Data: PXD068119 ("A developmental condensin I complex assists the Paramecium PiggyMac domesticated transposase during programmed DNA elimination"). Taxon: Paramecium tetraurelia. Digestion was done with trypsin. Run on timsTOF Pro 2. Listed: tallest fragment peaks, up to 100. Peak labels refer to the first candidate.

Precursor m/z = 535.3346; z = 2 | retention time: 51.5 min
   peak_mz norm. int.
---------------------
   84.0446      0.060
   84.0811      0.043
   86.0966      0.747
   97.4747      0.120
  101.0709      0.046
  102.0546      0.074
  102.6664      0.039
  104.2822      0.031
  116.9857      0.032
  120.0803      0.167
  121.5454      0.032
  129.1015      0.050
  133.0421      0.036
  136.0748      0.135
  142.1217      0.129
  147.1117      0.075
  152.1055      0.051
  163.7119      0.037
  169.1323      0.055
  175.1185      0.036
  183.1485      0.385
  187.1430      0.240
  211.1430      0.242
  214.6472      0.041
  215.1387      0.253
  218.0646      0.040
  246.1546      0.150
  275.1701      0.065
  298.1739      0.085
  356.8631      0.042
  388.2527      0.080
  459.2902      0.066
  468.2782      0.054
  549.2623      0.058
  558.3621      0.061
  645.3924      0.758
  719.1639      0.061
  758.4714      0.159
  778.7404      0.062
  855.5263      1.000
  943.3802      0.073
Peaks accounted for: 147.1117 = y1, 275.1701 = y2, 388.2527 = y3, 459.2902 = y4, 558.3621 = y5, 645.3924 = y6, 758.4714 = y7, 855.5263 = y8, 215.1387 = b2, 129.1015 = y1-18, 187.1430 = a2, 183.1485 = internal-PL-28, 211.1430 = internal-PL, 298.1739 = internal-PLS, 468.2782 = internal-PLSVA, 84.0446 = immonium Q-17, 84.0811 = immonium K-17, 86.0966 = immonium L/I, 101.0709 = immonium Q
Call: LTPLSVALQK, 0.99
Monoisotopic mass: 1068.6543 Da | Precursor error: +0.3 ppm | Explained intensity: 75% | Bonds covered: 8 of 9 | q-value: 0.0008 | Observed mass: 1068.655 Da | Stretches of unproven order: L1-T2